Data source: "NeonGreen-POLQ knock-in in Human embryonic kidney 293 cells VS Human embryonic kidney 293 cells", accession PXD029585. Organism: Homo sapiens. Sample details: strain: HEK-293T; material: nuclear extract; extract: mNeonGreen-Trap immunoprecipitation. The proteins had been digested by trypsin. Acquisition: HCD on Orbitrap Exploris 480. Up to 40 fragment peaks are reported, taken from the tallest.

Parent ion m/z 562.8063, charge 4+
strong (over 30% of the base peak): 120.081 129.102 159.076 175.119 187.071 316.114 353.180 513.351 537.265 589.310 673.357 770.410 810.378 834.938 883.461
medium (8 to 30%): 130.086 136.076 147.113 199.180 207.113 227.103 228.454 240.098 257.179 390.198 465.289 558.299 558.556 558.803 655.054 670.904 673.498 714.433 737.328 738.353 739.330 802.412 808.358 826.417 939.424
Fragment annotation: {"175.119": "y1", "240.098": "b2-17", "257.179": "y4^2+", "353.180": "y9^3+", "513.351": "y4", "558.299": "precursor-18^4+", "589.310": "y15^3+", "770.410": "y13^2+", "802.412": "b14-18^2+", "826.417": "y14-17^2+", "834.938": "y14^2+", "883.461": "y15^2+"}
Match: QQLIPELVRNGDEENPLKR
Confidence in the match: 0.90
Mods: none; Error: -0.5 ppm; Matched intensity: 31%; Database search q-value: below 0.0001; Observed mass: 2247.196 Da